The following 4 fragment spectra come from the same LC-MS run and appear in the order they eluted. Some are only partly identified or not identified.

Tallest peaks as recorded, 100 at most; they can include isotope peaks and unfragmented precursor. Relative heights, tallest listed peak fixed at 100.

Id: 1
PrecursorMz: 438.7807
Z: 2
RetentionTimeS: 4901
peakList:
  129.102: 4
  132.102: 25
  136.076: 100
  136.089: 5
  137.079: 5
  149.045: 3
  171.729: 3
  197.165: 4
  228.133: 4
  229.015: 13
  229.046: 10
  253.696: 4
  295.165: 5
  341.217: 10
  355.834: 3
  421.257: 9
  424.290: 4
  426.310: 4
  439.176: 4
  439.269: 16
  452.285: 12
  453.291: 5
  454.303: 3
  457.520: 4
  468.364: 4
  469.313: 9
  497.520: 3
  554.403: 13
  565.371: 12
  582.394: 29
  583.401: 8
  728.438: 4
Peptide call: KLLNLYI
Confidence in the match: fair, 75%
Not ruled out: something unlisted [speculative, 25%]
Explained peaks: 132.102 is y(1), 295.165 is y(2), 469.313 is b(4), 582.394 is b(5), 452.285 is b(4)-NH3, 565.371 is b(5)-NH3, 728.438 is b(6)-NH3, 554.403 is a(5), 228.133 is LN internal, 341.217 is LLN internal, 454.303 is LLNL internal, 136.076 is imm Y, 137.079 is imm Y M+1, 453.291 is b(4)-NH3 M+1, 583.401 is b(5) M+1

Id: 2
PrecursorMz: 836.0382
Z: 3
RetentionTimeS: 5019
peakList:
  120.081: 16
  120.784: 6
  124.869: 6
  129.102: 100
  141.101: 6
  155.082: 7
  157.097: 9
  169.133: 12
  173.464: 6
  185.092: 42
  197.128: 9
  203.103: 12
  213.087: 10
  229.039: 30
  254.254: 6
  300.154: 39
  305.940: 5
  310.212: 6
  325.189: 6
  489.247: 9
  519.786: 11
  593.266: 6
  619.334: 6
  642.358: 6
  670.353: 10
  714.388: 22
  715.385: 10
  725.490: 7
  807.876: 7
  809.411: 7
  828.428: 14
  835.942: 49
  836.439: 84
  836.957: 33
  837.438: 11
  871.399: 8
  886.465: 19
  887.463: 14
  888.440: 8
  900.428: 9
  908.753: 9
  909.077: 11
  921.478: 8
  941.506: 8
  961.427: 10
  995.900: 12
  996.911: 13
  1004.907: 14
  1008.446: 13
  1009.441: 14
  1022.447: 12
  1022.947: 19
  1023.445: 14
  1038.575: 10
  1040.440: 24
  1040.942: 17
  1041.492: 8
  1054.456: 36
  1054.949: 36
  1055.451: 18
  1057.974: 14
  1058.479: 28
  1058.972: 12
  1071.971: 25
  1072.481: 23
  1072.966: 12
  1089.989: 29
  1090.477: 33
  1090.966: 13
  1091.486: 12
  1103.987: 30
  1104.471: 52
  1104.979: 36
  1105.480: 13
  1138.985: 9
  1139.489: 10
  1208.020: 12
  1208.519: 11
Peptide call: none found

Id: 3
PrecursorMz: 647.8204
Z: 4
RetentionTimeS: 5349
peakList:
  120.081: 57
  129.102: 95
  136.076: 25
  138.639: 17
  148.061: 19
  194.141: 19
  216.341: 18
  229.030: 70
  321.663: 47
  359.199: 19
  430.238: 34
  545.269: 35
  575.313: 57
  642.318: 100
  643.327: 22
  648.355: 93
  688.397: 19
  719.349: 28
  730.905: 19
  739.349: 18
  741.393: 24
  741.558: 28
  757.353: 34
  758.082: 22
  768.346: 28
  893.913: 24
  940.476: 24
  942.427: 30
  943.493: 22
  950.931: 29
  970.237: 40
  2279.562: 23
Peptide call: KIADFLNSFDMSC[Carbamidomethyl]RSRLATLNE
Confidence in the match: tentative, 60%
Not ruled out: something unlisted [tentative, 40%]
Explained peaks: 148.061 is y(1), 719.349 is y(12)²⁺, 893.913 is y(15)²⁺, 950.931 is y(16)²⁺, 575.313 is b(5), 688.397 is b(6), 768.346 is y(13)-NH3²⁺, 942.427 is y(16)-NH3²⁺, 120.081 is imm F

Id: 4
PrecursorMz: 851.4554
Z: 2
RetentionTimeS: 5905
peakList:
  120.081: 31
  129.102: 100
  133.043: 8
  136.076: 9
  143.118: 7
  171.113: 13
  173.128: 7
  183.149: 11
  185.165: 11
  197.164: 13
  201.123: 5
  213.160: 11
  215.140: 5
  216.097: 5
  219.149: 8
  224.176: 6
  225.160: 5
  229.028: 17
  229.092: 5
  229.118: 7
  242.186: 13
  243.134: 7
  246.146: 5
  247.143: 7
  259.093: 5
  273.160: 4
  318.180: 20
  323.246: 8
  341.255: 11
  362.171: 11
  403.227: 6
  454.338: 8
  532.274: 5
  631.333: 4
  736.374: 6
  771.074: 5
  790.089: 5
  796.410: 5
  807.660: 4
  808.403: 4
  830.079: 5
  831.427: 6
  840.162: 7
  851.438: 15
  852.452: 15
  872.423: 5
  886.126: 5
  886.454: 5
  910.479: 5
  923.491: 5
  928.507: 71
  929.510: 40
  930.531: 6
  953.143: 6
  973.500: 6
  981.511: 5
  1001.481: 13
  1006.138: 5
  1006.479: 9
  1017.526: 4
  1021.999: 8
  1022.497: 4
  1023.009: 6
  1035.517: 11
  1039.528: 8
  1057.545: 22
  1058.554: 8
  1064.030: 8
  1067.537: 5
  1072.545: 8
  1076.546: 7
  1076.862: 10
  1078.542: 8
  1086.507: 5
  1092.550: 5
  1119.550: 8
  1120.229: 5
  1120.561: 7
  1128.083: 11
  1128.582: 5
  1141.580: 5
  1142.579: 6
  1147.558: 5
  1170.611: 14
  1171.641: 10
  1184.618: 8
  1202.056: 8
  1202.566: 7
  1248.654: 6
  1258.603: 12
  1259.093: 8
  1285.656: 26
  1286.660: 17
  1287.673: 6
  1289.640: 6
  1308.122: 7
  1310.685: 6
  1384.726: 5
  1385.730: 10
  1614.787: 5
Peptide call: no reliable match

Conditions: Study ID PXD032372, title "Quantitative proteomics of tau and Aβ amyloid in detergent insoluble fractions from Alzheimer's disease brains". The sample material stems from Homo sapiens. Sample details: material: frontal cortex; clinical group: Alzheimer's disease. Digest: Lys-N. Fragmentation: HCD; instrument: Orbitrap Eclipse.